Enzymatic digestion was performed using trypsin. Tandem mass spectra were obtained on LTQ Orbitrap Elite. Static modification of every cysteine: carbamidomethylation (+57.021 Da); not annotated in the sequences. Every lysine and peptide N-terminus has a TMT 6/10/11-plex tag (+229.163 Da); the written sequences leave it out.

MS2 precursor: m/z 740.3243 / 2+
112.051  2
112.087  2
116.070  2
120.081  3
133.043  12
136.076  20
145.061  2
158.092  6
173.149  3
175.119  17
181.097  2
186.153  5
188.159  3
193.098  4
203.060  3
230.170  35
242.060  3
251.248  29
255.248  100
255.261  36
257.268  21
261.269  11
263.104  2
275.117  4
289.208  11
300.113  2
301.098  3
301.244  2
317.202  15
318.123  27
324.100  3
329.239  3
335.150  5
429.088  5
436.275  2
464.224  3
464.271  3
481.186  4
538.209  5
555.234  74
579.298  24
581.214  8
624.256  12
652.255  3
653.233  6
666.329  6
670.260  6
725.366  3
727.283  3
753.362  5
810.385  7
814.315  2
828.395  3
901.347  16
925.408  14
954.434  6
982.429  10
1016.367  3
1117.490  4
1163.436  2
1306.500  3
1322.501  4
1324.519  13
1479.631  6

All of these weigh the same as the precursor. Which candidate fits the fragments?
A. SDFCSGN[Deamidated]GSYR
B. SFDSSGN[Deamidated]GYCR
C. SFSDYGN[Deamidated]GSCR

B - SFDSSGN[Deamidated]GYCR.

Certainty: almost certain, 99%
Peak identities: imm. R-17 at 112.09, imm. F at 120.08, imm. C(cam) at 133.04, imm. Y at 136.08, internal SG at 145.06, y1-17 at 158.09, y1 at 175.12, cleaved tag at 230.17, internal FD at 263.10, a1 at 289.21, b1 at 317.20, y2-17 at 318.12, internal YC at 324.10, y2 at 335.15, a2 at 436.28, b2 at 464.27, y3-17 at 481.19, y4-17 at 538.21, y4 at 555.23, b3 at 579.30, y5-17 at 653.23, b4 at 666.33, y5 at 670.26, a5 at 725.37, y6 at 727.28, b5 at 753.36, b6 at 810.39, y7 at 814.32, y8 at 901.35, b7 at 925.41, a8 at 954.43, b8 at 982.43, y9 at 1016.37, y10 at 1163.44, precursor at 1479.63